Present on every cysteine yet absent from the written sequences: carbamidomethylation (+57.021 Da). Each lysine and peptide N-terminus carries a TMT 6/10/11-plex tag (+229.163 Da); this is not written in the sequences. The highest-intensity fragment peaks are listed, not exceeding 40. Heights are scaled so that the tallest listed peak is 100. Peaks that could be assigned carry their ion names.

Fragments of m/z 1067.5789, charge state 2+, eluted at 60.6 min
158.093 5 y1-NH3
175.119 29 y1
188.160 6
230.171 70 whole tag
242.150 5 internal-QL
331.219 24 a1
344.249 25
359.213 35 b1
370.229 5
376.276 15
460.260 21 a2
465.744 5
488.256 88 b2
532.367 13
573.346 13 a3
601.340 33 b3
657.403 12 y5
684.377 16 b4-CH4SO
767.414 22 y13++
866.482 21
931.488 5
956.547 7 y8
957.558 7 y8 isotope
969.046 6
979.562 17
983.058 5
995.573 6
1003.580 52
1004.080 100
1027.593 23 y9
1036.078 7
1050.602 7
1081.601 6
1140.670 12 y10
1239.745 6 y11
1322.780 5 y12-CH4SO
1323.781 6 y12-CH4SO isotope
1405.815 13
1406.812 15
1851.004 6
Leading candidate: EELM[Oxidation]M[Oxidation]VLAGLEQLQIR
How sure: near certain, 99%
Lower-ranked matches: none in contention
PTMs: oxidation on M4 and oxidation on M5
Chemical formula: C89[13C]4H161N22[15N]O29S2
Precursor mass error: +2.6 ppm
Intensity explained: 57%
Bonds covered: 9 of 15
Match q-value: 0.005
Measured neutral mass: 2133.143 Da

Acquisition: The sample is from Mus musculus. Conditions of this sample: strain: C57BL/6 background; material: tibialis anterior muscle; health: mixed: healthy and Duchenne muscular dystrophy models; time: 80 weeks of age; multiplexed genotypes: wild type, mdx, mdx52 (3 mice each); fraction: IEF fraction 27. The enzyme used for digestion was trypsin. The peptide ions were fragmented by HCD; the mass spectrometer was Q Exactive.